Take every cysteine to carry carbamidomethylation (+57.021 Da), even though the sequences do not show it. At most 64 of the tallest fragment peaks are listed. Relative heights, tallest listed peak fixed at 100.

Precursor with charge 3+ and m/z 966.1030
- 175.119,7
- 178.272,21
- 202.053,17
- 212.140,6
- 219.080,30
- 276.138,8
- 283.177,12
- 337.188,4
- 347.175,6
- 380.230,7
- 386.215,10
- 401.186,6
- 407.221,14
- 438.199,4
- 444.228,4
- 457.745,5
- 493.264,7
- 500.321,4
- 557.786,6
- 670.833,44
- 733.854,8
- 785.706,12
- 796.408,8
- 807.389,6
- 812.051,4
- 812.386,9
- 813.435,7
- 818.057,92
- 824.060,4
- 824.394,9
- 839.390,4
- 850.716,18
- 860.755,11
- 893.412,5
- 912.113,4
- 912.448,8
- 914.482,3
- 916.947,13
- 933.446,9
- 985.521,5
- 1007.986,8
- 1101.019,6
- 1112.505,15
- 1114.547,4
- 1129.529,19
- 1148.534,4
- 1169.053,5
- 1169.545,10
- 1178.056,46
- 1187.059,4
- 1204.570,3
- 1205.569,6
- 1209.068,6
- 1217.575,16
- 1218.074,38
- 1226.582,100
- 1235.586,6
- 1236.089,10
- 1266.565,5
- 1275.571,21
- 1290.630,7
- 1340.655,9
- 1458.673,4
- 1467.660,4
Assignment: AM(ox)KPPGGESSNLFGS(ph)PEEATPSSRPNR
Certainty: very high, 98%
Mods: oxidation on M2 and phosphorylation on S15
Elemental formula: C117H187N36O46PS
Calculated mass: 2895.2859 Da
Explained intensity: 56%
Backbone bonds with an ion: 10 of 26
Assigned peaks:
| m/z | ion |
|---|---|
| 175.119 | y1 |
| 386.215 | y3 |
| 813.435 | y7 |
| 407.221 | y7²⁺ |
| 914.482 | y8 |
| 457.745 | y8²⁺ |
| 985.521 | y9 |
| 493.264 | y9²⁺ |
| 557.786 | y10²⁺ |
| 1340.655 | y12 |
| 670.833 | y12²⁺ |
| 1275.571 | y24²⁺ |
| 850.716 | y24³⁺ |
| 893.412 | y25³⁺ |
| 219.080 | b2 |
| 347.175 | b3 |
| 444.228 | b4 |
| 796.408 | y7-NH3 |
| 1226.582 | y11-NH3 |
| 733.854 | y14-H3PO4²⁺ |
| 807.389 | y15-H3PO4²⁺ |
| 1007.986 | y19-H3PO4²⁺ |
| 1101.019 | y21-H3PO4²⁺ |
| 1129.529 | y22-H3PO4²⁺ |
| 1178.056 | y23-H3PO4²⁺ |
| 1266.565 | y24-H2O²⁺ |
| 1290.630 | y25-H3PO4²⁺ |
| 283.177 | b3-CH4SO |
| 380.230 | b4-CH4SO |
| 1458.673 | b15-H3PO4 |
| 933.446 | p-H3PO4³⁺ |
| 276.138 | int(M(ox)K) |
| 438.199 | int(PPGGE) |

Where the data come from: Species in the dataset: Saccharomyces cerevisiae and Homo sapiens. Conditions of this sample: extract: phosphopeptides (Fe(III)-IMAC enrichment). Data acquired on Orbitrap Fusion Lumos.